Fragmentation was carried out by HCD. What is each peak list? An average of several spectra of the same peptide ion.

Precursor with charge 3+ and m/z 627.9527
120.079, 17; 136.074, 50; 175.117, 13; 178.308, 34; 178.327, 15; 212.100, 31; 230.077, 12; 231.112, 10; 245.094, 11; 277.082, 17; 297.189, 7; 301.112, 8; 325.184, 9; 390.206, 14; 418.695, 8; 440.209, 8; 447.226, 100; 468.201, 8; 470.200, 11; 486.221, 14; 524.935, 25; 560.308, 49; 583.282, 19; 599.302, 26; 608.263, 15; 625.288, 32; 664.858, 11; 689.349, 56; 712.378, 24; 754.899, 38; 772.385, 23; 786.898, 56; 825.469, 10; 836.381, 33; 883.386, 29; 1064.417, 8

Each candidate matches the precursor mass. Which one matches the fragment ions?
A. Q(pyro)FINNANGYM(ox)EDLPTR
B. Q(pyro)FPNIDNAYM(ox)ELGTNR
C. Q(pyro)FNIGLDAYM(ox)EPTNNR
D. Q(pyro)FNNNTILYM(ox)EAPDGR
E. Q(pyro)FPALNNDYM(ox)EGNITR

Answer: B (Q(pyro)FPNIDNAYM(ox)ELGTNR).

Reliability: 0.99
Explained peaks: 175.117 is y1, 390.206 is y3, 447.226 is y4, 560.308 is y5, 689.349 is y6, 836.381 is y7, 418.695 is y7++, 470.200 is b4, 583.282 is b5, 883.386 is b8, 772.385 is y7-CH4SO, 231.112 is a2, 212.100 is internal PN, 230.077 is internal DN, 277.082 is internal M(ox)E, 301.112 is internal DNA, 325.184 is internal PNI, 440.209 is internal PNID, 625.288 is internal PNIDNA, 120.079 is imm F, 136.074 is imm Y